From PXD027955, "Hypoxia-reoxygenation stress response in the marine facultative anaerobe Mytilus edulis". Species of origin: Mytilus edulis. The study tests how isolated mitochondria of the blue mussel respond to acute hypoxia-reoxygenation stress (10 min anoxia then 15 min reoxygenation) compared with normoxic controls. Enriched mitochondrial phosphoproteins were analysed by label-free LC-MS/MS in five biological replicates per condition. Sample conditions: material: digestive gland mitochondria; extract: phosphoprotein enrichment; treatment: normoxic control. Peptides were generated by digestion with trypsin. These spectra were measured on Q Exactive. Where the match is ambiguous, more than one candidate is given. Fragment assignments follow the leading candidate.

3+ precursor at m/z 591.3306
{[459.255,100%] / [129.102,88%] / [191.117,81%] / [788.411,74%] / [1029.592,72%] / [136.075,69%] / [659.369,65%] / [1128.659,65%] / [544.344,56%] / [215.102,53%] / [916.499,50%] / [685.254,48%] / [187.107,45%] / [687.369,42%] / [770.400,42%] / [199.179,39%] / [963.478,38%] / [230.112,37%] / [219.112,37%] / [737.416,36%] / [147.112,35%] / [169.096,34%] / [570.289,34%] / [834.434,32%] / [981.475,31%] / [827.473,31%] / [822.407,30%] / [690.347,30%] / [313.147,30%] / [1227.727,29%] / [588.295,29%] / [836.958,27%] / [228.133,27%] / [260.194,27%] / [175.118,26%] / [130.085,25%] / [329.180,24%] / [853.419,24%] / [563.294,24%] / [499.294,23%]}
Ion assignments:
| m/z | ion |
|---|---|
| 129.102 | y1-H2O |
| 130.085 | y1-NH3 |
| 147.112 | y1 |
| 187.107 | a2 |
| 215.102 | b2 |
| 260.194 | y2 |
| 329.180 | int. TQV |
| 544.344 | y5 |
| 659.369 | y6 |
| 770.400 | y7-H2O |
| 788.411 | y7 |
| 836.958 | y15²⁺ |
| 916.499 | y8 |
| 1029.592 | y9 |
| 1128.659 | y10 |
| 1227.727 | y11 |
Possible sequences:
#1 VDTTQVVLKEN(deam)GVQLK (0.99)
Modified residues: deamidation on N11; Molecular formula: C77H134N20O27; Share of listed intensity explained: 45%; Bonds covered: 11 of 15; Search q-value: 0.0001; Source protein: SEPT7 (MEDL_45425, A0A8S3TVI5); Protein positions: 284-299; Observed mass: 1770.970 Da; Residues the ladder does not order: T3-Q5, G12-Q14